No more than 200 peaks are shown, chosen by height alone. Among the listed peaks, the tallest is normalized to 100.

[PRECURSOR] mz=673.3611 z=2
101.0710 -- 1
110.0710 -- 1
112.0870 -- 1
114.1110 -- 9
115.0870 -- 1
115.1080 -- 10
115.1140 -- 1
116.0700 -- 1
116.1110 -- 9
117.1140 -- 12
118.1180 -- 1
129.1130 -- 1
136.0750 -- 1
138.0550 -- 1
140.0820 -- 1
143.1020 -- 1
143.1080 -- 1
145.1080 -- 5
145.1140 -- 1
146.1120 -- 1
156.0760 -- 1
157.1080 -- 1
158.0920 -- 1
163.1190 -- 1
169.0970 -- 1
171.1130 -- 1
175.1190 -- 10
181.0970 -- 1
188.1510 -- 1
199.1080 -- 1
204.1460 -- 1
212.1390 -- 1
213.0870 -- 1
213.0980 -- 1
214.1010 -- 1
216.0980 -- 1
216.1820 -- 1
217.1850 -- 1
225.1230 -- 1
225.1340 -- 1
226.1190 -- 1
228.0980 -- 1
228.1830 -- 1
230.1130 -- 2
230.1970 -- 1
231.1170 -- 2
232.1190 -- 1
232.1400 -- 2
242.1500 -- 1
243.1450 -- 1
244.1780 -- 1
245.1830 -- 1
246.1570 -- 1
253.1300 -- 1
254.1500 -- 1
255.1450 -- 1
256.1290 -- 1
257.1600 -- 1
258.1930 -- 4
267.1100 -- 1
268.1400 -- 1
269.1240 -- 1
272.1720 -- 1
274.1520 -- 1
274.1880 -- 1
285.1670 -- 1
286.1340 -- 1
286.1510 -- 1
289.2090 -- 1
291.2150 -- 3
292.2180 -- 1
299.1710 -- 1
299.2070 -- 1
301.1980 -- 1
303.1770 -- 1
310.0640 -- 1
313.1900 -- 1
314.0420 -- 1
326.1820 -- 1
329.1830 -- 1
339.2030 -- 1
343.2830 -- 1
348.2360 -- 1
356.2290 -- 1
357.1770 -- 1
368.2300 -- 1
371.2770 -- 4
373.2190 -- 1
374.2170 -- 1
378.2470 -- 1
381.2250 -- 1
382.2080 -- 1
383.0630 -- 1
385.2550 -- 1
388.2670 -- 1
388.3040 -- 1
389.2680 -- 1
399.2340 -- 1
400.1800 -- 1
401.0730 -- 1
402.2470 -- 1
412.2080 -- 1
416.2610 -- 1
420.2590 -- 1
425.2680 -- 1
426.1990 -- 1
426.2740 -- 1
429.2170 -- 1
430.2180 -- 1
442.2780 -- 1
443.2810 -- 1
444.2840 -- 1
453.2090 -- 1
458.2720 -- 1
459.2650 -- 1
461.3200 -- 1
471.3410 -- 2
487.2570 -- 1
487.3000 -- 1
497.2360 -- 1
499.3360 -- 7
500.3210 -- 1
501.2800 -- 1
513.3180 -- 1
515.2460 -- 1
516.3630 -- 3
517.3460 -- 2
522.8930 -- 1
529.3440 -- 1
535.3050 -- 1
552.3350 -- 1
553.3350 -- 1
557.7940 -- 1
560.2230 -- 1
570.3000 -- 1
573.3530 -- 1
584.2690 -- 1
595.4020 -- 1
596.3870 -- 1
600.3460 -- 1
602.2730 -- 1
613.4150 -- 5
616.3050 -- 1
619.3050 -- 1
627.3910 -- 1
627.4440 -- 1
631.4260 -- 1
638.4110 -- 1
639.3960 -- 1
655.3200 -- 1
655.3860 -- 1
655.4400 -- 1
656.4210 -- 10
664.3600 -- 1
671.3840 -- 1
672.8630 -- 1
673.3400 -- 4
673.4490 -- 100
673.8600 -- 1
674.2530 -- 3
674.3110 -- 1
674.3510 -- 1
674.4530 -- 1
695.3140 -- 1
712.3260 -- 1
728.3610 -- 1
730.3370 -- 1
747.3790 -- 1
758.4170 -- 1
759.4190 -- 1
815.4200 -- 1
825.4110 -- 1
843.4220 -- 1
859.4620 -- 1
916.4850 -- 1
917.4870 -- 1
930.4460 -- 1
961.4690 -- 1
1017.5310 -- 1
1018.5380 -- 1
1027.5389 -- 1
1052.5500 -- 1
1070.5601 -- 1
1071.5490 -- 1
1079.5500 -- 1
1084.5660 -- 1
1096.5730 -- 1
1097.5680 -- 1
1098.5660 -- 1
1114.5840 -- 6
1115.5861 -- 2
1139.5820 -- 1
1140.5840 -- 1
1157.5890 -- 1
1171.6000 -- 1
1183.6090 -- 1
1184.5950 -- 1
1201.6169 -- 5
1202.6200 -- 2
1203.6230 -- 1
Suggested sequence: (itraq4)-SPTGTSASQLPR, probability 99%
PTMs: an iTRAQ 4-plex tag on the N-terminus | Elemental formula: C53[13C]3H96N17[15N]O20 | Theoretical neutral mass: 1344.7119 Da | Precursor mass error: -3.2 ppm | Cleavages seen: 11 of 11 | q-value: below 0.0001 | Protein's organism: Mus musculus | Observed mass: 1344.708 Da
Labelled peaks:
y(1): 175.1190
y(2): 272.1720
y(3): 385.2550
y(4): 513.3180
y(5): 600.3460
y(6): 671.3840
y(7): 758.4170
y(8): 859.4620
y(9): 916.4850
y(10): 1017.5310
y(11): 1114.5840
y(11)(2+): 557.7940
b(1): 232.1400
b(4): 487.2570
b(9): 961.4690
b(11): 1171.6000
y(1)-H2O: 157.1080
y(1)-NH3: 158.0920
y(2)-NH3: 255.1450
y(3)-NH3: 368.2300
y(11)-H2O: 1096.5730
b(5)-H2O: 570.3000
b(7)-H2O: 728.3610
a(1): 204.1460
a(2): 301.1980
a(3): 402.2470
a(4): 459.2650
parent-H2O(2+): 664.3600
int PTG: 256.1290
int SQL: 329.1830
int QLP: 339.2030
int PTGT: 357.1770
int PTGTSA: 515.2460
imm Q: 101.0710
imm R-NH3: 112.0870
imm R: 129.1130
intact tag: 145.1080
tag reporter: 114.1110
tag reporter: 115.1080
tag reporter: 115.1140
tag reporter: 116.1110
tag reporter: 117.1140
tag reporter isotope: 118.1180
intact tag isotope: 146.1120
y(7) isotope: 759.4190
y(9) isotope: 917.4870
y(10) isotope: 1018.5380
y(11)-H2O isotope: 1097.5680
y(11)-H2O 2nd isotope: 1098.5660
y(11) isotope: 1115.5861

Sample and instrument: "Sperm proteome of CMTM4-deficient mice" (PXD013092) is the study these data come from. Organism(s): Mus musculus. The sample: material: sperm; itraq mix: Cmtm4 knockout and wild type. The protease used was trypsin. Instrument for these spectra: Q Exactive.